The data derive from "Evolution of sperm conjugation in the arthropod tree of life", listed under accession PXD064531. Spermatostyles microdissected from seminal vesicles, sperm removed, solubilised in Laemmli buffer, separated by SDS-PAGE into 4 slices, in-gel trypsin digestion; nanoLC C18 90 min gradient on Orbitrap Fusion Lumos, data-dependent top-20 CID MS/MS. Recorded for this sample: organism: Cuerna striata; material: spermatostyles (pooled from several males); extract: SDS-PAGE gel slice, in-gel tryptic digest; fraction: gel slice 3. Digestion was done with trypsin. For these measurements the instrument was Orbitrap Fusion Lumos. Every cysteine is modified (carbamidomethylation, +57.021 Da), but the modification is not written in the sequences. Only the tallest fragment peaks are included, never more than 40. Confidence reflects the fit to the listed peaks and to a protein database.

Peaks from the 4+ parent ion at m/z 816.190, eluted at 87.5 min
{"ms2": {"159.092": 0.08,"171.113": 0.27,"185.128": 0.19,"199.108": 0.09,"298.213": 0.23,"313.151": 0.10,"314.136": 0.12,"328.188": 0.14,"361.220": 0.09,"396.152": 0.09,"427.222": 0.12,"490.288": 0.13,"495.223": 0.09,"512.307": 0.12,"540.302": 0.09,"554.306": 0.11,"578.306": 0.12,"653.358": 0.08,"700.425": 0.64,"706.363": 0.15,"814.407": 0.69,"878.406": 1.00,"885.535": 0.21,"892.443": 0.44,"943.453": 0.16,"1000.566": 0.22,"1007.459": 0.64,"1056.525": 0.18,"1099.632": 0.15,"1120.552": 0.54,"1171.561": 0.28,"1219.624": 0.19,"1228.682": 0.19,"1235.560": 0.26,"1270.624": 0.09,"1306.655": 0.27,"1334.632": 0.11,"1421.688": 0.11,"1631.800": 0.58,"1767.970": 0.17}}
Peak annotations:
- immonium W, 159.092
- a2, 171.113
- b2, 199.108
- PSQ internal, 313.151
- PDT internal, 314.136
- PDTL internal, 427.222
- y4, 490.288
- PDTLI internal, 540.302
- PSQLQV internal, 653.358
- y6, 700.425
- y8, 885.535
- y9, 1000.566
- y10, 1099.632
- y11, 1228.682
- y16, 1767.970
Best match: TPPSQLQVNQSWKPDTLIEVDGKPITLEK (fairly confident)
Mods: none; Calculated monoisotopic mass: 3260.7293 Da; Intensity explained: 28%; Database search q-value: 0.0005; Observed mass: 3260.731 Da; Order not shown by the fragments: T1-P2, P3-K13, P14-I18, G22-K23, P24-I25, T26-K29
Further peaks fit a co-eluting peptide: AILVDLEPGTM[Oxidation]DSVR, 2+, precursor 816.42. Ions: b2 185.128, b3 298.213, y3 361.220, b5 512.307, y8 878.406, y11 1235.560, y12 1334.632